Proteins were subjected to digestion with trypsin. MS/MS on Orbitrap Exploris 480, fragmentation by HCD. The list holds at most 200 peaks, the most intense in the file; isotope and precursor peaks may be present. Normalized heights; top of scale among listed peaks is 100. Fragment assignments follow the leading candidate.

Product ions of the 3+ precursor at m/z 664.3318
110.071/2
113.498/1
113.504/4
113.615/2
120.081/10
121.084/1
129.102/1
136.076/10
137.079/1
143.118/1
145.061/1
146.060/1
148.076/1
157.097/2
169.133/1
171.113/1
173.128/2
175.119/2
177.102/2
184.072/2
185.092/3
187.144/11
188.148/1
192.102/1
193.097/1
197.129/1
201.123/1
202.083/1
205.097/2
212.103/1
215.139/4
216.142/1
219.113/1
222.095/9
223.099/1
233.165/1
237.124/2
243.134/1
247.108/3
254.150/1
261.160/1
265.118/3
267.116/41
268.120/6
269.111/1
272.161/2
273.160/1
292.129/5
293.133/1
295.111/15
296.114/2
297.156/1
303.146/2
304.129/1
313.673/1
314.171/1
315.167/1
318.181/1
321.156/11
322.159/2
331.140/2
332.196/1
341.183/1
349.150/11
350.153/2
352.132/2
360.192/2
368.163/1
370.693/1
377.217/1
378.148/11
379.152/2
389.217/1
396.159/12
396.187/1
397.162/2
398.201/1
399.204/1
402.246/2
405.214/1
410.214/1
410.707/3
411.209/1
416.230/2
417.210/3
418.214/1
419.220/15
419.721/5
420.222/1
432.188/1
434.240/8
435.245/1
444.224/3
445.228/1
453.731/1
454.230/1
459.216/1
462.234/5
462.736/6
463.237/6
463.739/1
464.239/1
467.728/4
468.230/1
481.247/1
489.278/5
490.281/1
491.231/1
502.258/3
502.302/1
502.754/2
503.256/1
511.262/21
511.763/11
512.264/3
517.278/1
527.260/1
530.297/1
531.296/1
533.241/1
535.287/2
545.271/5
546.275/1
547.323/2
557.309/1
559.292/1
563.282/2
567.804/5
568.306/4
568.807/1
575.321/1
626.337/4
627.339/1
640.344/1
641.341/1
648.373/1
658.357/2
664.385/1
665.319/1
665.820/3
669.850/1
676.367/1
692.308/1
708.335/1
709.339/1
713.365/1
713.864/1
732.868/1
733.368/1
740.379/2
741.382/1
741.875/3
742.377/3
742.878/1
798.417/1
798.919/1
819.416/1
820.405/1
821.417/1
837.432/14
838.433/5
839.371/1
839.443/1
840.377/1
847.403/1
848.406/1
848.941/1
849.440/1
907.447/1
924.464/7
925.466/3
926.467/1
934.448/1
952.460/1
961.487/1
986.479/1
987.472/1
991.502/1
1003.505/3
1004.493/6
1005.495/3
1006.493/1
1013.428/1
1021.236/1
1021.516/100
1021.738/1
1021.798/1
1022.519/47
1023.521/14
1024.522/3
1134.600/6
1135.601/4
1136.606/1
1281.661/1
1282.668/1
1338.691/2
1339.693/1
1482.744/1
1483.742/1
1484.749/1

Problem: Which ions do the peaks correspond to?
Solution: 110.071 is imm H | 120.081 is imm F | 121.084 is imm F iso1 | 136.076 is imm Y | 137.079 is imm Y iso1 | 143.118 is internal LG-CO | 145.061 is internal GS | 157.097 is internal PS-CO | 171.113 is internal LG | 175.119 is y1 | 177.102 is internal GF-CO | 184.072 is internal GSG-H2O | 185.092 is internal PS | 187.144 is internal TL-CO | 188.148 is internal TL-CO iso1 | 197.129 is internal TL-H2O | 202.083 is internal GSG | 205.097 is internal GF | 212.103 is internal PN | 215.139 is internal TL | 216.142 is internal TL iso1 | 233.165 is internal FI-CO | 237.124 is internal YT-CO | 247.108 is internal YT-H2O | 254.150 is internal TLG-H2O | 261.160 is internal FI | 265.118 is internal YT | 267.116 is a2 | 268.120 is a2 iso1 | 272.161 is internal TLG | 292.129 is internal SGF | 293.133 is internal SGF iso1 | 295.111 is b2 | 296.114 is b2 iso1 | 313.673 is y6++ | 314.171 is y6++ iso1 | 315.167 is internal LGSG | 318.181 is internal GFI | 349.150 is internal GSGF | 350.153 is internal GSGF iso1 | 368.163 is a3 | 370.693 is y7++ | 378.148 is b3-H2O | 379.152 is b3-H2O iso1 | 396.159 is b3 | 396.187 is internal PSPN | 397.162 is b3 iso1 | 402.246 is y4 | 405.214 is internal SGFI | 410.214 is y8-H2O++ | 410.707 is y8-NH3++ | 411.209 is y8-NH3++ iso1 | 419.220 is y8++ | 419.721 is y8++ iso1 | 420.222 is y8++ iso2 | 453.731 is y9-H2O++ | 454.230 is y9-H2O++ iso1 | 462.736 is y9++ | 463.237 is y9++ iso1 | 463.739 is y9++ iso2 | 464.239 is y9++ iso3 | 489.278 is y5 | 490.281 is y5 iso1 | 491.231 is b4-H2O | 502.258 is y10-H2O++ | 511.262 is y10++ | 511.763 is y10++ iso1 | 512.264 is y10++ iso2 | 559.292 is y11-NH3++ | 567.804 is y11++ | 568.306 is y11++ iso1 | 568.807 is y11++ iso2 | 626.337 is y6 | 627.339 is y6 iso1 | 641.341 is y12++ | 669.850 is y13++ | 692.308 is b7-H2O | 713.365 is y14++ | 713.864 is y14++ iso1 | 732.868 is y15-H2O++ | 733.368 is y15-NH3++ | 740.379 is y7 | 741.382 is y7 iso1 | 741.875 is y15++ | 742.377 is y15++ iso1 | 742.878 is y15++ iso2 | 798.417 is y16++ | 798.919 is y16++ iso1 | 819.416 is y8-H2O | 820.405 is y8-NH3 | 837.432 is y8 | 838.433 is y8 iso1 | 839.371 is b8-H2O | 839.443 is y8 iso2 | 840.377 is b8-H2O iso1 | 848.941 is y17++ | 849.440 is y17++ iso1 | 924.464 is y9 | 925.466 is y9 iso1 | 926.467 is y9 iso2 | 952.460 is b9-H2O | 1003.505 is y10-H2O | 1004.493 is y10-NH3 | 1005.495 is y10-NH3 iso1 | 1006.493 is y10-NH3 iso2 | 1021.516 is y10 | 1022.519 is y10 iso1 | 1023.521 is y10 iso2 | 1024.522 is y10 iso3 | 1134.600 is y11 | 1135.601 is y11 iso1 | 1136.606 is y11 iso2 | 1281.661 is y12 | 1282.668 is y12 iso1 | 1338.691 is y13 | 1339.693 is y13 iso1 | 1482.744 is y15 | 1483.742 is y15 iso1 | 1484.749 is y15 iso2

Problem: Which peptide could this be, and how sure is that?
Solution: MYTLGSGFIPSPNHSGGLR
Certainty: 99%
Alternatives: nothing close

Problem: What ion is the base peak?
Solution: m/z: 1021.516 | Ion: y10 | Description: the last 10 residues (PSPNHSGGLR), charge 1+